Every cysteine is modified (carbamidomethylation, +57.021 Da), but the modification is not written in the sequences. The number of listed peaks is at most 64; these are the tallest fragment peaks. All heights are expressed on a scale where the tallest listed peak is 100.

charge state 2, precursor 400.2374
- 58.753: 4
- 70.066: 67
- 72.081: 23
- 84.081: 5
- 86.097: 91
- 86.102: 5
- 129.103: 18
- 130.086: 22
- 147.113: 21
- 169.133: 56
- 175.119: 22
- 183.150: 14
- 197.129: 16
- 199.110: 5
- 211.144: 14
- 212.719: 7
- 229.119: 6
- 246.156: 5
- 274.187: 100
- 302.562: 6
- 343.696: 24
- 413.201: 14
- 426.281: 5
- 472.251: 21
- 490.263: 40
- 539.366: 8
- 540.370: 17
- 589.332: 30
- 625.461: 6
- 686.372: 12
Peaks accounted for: 175.12 = y1 +R | 274.19 = y2 +V | 490.26 = y4 +TD | 589.33 = y5 +V | 343.70 = y6(2+) +P | 211.14 = b2 +LP | 472.25 = y4-18 | 183.15 = a2 | 169.13 = internal PV-28 | 197.13 = internal PV | 413.20 = internal PVTD | 70.07 = imm(P) | 72.08 = imm(V) | 86.10 = imm(L/I)
Ranking:
* LPVTDVR (prob. 99%)
Calculated mass: 798.4600 Da
Precursor mass error: +0.4 ppm
Observed mass: 798.460 Da

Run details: The sample was taken from Microbacterium sp. The sample: strain: Viu2A. Enzyme: trypsin. Tandem mass spectra were obtained on Q Exactive HF.